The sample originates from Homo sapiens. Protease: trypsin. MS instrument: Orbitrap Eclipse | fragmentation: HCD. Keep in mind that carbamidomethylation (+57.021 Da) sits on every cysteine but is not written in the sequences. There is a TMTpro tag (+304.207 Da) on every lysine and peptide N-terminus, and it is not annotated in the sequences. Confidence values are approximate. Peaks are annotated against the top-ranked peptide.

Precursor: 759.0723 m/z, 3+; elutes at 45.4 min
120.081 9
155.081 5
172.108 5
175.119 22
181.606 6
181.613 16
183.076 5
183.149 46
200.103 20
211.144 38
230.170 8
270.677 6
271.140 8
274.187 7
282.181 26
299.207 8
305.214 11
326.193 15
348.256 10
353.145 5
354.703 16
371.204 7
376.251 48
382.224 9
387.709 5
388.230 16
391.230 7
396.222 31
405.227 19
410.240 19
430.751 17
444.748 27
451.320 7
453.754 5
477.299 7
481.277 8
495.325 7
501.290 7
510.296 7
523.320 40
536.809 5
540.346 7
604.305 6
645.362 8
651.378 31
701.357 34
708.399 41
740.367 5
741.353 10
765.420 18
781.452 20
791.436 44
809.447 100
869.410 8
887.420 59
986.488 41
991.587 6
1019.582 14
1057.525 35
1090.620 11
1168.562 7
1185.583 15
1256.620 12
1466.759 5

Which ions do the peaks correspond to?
{"y1": 175.12, "y2": 274.19, "y3": 388.23, "y5": 604.31, "y6": 701.36, "y8": 887.42, "y9": 986.49, "y10": 1057.53, "y11": 1185.58, "y12": 1256.62, "y14": 1466.76, "b1": 376.25, "b2": 523.32, "b3": 651.38, "b4": 708.40, "b5": 809.45, "b7": 1019.58, "b8": 1090.62, "y3-NH3": 371.20, "y7-H2O": 740.37, "y7-NH3": 741.35, "y8-H2O": 869.41, "y11-NH3": 1168.56, "b5-H2O": 791.44, "a1": 348.26, "a2": 495.33, "a5": 781.45, "a7": 991.59, "internal GP": 155.08, "internal AQ-CO": 172.11, "internal PL-CO": 183.15, "internal AQ": 200.10, "internal PL": 211.14, "internal AQA": 271.14, "internal PLA": 282.18, "internal PLAQ": 410.24, "internal PLAQA": 481.28, "imm. F": 120.08, "cleaved tag": 305.21}

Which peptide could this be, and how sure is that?
AFQGTPLAQAVEGPSENVR (0.99)

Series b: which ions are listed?
b1, b2, b3, b4, b5, b7 and b8.